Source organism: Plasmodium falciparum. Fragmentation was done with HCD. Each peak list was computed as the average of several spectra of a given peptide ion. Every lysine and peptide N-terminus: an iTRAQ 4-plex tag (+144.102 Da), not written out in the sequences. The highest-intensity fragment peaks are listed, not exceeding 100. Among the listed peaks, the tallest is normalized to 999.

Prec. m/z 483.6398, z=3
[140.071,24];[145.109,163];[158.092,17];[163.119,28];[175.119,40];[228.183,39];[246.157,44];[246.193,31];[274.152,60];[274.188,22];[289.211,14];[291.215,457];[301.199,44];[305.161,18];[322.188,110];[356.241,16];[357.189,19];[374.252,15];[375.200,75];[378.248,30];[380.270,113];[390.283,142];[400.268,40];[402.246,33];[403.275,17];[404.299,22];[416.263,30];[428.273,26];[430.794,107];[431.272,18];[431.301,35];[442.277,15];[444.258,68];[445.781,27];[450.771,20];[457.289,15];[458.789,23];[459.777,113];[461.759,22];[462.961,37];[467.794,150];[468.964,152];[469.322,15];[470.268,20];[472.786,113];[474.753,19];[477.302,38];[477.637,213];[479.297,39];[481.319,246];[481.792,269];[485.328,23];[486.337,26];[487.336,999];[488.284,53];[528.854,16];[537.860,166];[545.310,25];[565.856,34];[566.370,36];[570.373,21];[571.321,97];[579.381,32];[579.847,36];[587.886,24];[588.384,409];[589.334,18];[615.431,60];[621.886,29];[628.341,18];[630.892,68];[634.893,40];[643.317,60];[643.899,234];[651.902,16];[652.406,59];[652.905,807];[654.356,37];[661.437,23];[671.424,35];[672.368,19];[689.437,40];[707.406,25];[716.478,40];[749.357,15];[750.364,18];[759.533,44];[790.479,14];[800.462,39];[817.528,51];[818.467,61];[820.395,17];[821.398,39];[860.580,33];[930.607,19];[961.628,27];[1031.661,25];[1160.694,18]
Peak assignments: y1 +K 291.215, y2 +V 390.283, y3 +P 487.336, y4 +K 759.533, y4²⁺ 380.270, y5 +T 860.580, y5²⁺ 430.794, y6 +T 961.628, y6²⁺ 481.319, y7²⁺ +L 537.860, y8²⁺ +T 588.384, b1 +E 274.152, b2 +T 375.200, b3 +L 488.284, b4 +T 589.334, b6²⁺ +TK 481.792, b8²⁺ +PV 579.847, y1-NH3 274.188, y3-H2O 469.322, y7-H2O²⁺ 528.854, y8-H2O²⁺ 579.381, b2-H2O 357.189, b3-H2O 470.268, b4-H2O 571.321, b5-H2O 672.368, b6-H2O²⁺ 472.786, a1 246.157, prec-H2O³⁺ 477.637, internal TK-H2O 356.241, internal TK 374.252, internal TKPV 570.373, tag ion 145.109, y5²⁺ iso1 431.301
Matches: {"ETLTTKPVK": 0.99}
Mods: only the fixed ones
Elemental formula: C57[13C]9H117N14[15N]3O18
Calculated monoisotopic mass: 1447.8975 Da
Share of listed intensity explained: 55%